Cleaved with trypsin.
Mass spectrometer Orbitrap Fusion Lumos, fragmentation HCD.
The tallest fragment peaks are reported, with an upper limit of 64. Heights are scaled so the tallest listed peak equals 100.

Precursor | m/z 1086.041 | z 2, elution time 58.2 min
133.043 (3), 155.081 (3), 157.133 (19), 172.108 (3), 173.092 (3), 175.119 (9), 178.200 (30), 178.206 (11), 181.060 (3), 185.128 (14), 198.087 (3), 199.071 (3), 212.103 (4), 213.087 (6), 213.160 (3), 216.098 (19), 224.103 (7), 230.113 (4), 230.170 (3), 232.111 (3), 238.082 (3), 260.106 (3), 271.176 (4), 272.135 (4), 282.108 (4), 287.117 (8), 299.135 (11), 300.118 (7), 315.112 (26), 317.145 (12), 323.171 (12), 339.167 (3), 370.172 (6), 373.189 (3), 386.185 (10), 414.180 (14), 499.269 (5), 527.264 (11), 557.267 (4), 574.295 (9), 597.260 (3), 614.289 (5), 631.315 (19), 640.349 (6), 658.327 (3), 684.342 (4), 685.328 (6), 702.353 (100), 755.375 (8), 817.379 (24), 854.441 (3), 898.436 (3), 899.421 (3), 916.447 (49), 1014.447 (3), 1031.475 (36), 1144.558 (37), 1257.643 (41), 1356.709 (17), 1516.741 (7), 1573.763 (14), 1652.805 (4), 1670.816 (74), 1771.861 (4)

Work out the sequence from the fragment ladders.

Given a precursor m/z of 1086.041 and a charge of 2+, the neutral mass equals 2170.067 Da.

y series, read from the C-terminus, beginning at water plus a proton (19.018):
y1 175.119: +156.101 = R
y(n) 574.295: +399.176 = an unread stretch
y(n) 631.315: +57.020 = G
y(n) 702.353: +71.038 = A
y(n) 817.379: +115.026 = D
y(n) 916.447: +99.068 = V
y(n) 1031.475: +115.028 = D
y(n) 1144.558: +113.083 = L/I
y(n) 1257.643: +113.085 = L/I
y(n) 1356.709: +99.066 = V
y(n) 1516.741: +160.032 = C(+57.02)
y(n) 1573.763: +57.022 = G
y(n) 1670.816: +97.053 = P
y(n) 1771.861: +101.045 = T
Spacing between the final y ion and MH+: 399.21 = an unread stretch

What the steps support is (399.21 Da)TPGC[+57.0215]VLLDVDAG(399.176 Da)R; they leave the rest open. L is written for L/I.

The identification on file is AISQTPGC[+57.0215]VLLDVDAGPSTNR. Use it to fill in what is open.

AISQ accounts for the 399.21 gap (calc. 399.212).
PSTN accounts for the 399.176 gap (calc. 399.175).
Total: 2170.069 Da calculated, 2170.067 Da from the precursor.

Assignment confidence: very high, 99%
Labelled peaks: {"133.043": "imm. C(cam)", "155.081": "internal-PG", "157.133": "a2", "175.119": "y1", "185.128": "b2", "198.087": "internal-SQ-H2O", "212.103": "internal-QT-H2O", "213.160": "internal-VL", "216.098": "internal-SQ", "230.113": "internal-QT", "232.111": "internal-C[+57.0215]V-CO", "260.106": "internal-C[+57.0215]V", "272.135": "y2-NH3", "299.135": "internal-SQT-H2O", "315.112": "internal-PGC[+57.0215]", "317.145": "internal-SQT", "373.189": "internal-C[+57.0215]VL", "414.180": "internal-PGC[+57.0215]V", "527.264": "internal-PGC[+57.0215]VL", "557.267": "y5-NH3", "574.295": "y5", "614.289": "y6-NH3", "631.315": "y6", "640.349": "internal-PGC[+57.0215]VLL", "684.342": "y7-H2O", "685.328": "y7-NH3", "702.353": "y7", "817.379": "y8", "898.436": "y9-H2O", "899.421": "y9-NH3", "916.447": "y9", "1014.447": "y10-NH3", "1031.475": "y10", "1144.558": "y11", "1257.643": "y12", "1356.709": "y13", "1516.741": "y14", "1573.763": "y15", "1652.805": "y16-H2O", "1670.816": "y16", "1771.861": "y17"}